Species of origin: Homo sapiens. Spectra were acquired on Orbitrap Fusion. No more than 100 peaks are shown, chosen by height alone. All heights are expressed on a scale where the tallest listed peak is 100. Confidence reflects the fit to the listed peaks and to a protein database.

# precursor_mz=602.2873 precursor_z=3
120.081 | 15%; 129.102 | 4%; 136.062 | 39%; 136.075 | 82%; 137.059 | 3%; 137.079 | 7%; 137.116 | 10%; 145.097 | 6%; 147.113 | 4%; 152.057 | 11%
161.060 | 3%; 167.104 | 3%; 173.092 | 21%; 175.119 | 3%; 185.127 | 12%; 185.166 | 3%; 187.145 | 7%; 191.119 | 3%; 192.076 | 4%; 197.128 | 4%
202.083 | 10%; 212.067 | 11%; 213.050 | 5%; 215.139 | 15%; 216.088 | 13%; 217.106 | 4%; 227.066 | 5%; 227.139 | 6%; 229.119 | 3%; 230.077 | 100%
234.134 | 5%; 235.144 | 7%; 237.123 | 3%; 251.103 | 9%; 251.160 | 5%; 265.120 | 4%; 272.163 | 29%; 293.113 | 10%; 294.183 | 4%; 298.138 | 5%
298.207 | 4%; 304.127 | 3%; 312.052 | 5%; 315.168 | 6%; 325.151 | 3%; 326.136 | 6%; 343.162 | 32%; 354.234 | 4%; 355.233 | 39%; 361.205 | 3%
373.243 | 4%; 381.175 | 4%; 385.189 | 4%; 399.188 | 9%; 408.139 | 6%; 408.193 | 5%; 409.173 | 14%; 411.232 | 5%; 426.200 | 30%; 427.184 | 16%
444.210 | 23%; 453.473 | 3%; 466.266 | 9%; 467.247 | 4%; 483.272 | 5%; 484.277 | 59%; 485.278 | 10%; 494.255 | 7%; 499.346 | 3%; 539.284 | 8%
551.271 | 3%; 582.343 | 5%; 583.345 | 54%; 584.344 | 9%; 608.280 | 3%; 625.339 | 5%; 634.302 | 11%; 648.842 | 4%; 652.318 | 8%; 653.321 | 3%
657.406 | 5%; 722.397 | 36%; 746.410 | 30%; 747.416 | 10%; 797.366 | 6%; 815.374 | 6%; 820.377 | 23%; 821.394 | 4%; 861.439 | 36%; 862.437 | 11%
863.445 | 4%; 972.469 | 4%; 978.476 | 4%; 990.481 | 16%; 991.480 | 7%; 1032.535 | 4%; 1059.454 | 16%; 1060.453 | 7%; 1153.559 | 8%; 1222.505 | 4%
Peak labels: y1 +R[Label:13C(6)15N(4)] (185.127) | y2 +L (298.207) | y3 +G (355.233) | y4 +E (484.277) | y5 +V (583.345) | y6 +Y (746.410) | y7 +D (861.439) | y8 +E (990.481) | y9 +Y (1153.559) | b2 +NK[Label:13C(6)15N(2)] (251.160) | b4 +DQ (494.255) | b5 +G (551.271) | b6 +T (652.318) | b7 +Y (815.374) | b7++ (408.193) | b9 +ED (1059.454) | b10 +Y (1222.505) | y4-H2O (466.266) | y4-NH3 (467.247) | y8-H2O (972.469) | b2-NH3 (234.134) | b6-H2O (634.302) | b7-H2O (797.366) | b7-H2O++ (399.188) | int. YED (408.139) | imm(Y) (136.075) | imm(Y) isotope (137.079) | y4 isotope (485.278) | y5 isotope (584.344) | b6 isotope (653.321) | y6 isotope (747.416) | y7 isotope (862.437) | y7 2nd isotope (863.445) | y8 isotope (991.480) | b9 isotope (1060.453)
Peptide: NK[Label:13C(6)15N(2)]DQGTYEDYVEGLR[Label:13C(6)15N(4)] (0.99)
PTMs: a heavy SILAC label on K2 and a heavy SILAC label on R15
Calculated monoisotopic mass: 1803.8394 Da
Precursor error: +0.4 ppm
Matched intensity: 44%
Organism: Homo sapiens